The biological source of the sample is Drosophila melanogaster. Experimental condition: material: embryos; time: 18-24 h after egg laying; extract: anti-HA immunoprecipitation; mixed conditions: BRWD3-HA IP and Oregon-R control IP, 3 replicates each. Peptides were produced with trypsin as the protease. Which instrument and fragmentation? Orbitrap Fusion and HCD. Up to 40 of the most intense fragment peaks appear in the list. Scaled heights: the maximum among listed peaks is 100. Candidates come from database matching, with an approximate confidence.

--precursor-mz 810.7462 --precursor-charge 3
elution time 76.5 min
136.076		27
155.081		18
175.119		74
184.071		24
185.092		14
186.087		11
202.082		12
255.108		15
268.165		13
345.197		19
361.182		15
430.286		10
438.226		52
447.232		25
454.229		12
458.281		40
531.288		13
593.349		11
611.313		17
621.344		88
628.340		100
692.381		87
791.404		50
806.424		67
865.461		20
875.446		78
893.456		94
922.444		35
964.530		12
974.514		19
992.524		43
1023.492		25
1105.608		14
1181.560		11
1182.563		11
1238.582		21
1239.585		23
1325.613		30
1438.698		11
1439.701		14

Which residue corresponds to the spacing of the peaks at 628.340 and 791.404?
The separation is 163.064, consistent with tyrosine (Y) at residue mass 163.063.

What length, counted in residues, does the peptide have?
Number of residues: 21.

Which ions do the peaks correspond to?
175.119: y1+ +R, 361.182: y3+ +AD, 531.288: y5+ +GI, 628.340: y6+ +P, 791.404: y7+ +Y, 922.444: y8+ +M, 1023.492: y9+ +T, 1181.560: y11+ +GT, 1238.582: y12+ +G, 1325.613: y13+ +S, 1438.698: y14+ +L, 345.197: b1+ +[TMT6plex]-D, 458.281: b2+ +L, 621.344: b3+ +Y, 692.381: b4+ +A, 806.424: b5+ +N, 893.456: b6+ +S, 992.524: b7+ +V, 1105.608: b8+ +L, 611.313: y6-NH3+, 875.446: b6-H2O+, 974.514: b7-H2O+, 430.286: a2+, 593.349: a3+, 865.461: a6+, 964.530: a7+, 155.081: int. PG, 184.071: int. NS-H2O, 186.087: int. AN, 202.082: int. NS, 268.165: int. PGI, 454.229: int. PGIAD, 136.076: imm Y, 1182.563: y11+ M+1, 1239.585: y12+ M+1, 1439.701: y14+ M+1

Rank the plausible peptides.
[TMT6plex]-DLYANSVLSGGTTMYPGIADR
Reliability: 99%

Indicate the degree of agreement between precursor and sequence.
The calculated m/z comes out at 810.7439, for an error of +2.8 ppm.